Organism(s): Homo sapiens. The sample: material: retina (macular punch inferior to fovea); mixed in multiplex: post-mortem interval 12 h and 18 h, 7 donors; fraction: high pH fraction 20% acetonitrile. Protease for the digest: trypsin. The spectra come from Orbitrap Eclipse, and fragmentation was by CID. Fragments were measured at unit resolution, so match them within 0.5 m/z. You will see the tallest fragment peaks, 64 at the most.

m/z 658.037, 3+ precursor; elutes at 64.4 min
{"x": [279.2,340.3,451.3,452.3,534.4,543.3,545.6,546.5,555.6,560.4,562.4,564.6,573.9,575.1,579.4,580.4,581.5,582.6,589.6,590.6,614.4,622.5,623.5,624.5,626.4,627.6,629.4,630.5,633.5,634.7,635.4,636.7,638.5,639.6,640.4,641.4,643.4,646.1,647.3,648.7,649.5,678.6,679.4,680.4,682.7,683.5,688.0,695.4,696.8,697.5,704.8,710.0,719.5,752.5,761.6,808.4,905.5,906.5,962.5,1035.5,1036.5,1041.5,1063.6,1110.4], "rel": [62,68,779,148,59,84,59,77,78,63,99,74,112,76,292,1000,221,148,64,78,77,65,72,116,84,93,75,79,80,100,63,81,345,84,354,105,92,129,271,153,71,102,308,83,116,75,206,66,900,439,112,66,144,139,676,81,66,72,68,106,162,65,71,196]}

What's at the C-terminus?
K (lysine).

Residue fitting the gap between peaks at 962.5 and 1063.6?
Taking the difference yields 101.1, in agreement with threonine (T), residue mass 101.0.

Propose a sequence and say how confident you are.
#1 LLHEVQELTTEVEK[TMTpro] | 99%

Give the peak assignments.
340.3 (y3^2+), 451.3 (y1), 452.3 (y1 M+1), 562.4 (y7^2+ or y2-18), 573.9 (b10-18^2+), 580.4 (y2), 581.5 (y2 M+1), 638.5 (b11-18^2+), 647.3 (b11^2+), 679.4 (y3), 680.4 (y3 M+1), 688.0 (b12-18^2+), 696.8 (b12^2+), 752.5 (b13-18^2+), 761.6 (b13^2+), 808.4 (y4), 962.5 (b8), 1063.6 (b9)

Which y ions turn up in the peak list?
y1, y2, y3 and y4.

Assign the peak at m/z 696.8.
At m/z 696.8 the ion is b12^2+, which denotes the first 12 residues (LLHEVQELTTEV), charge 2+.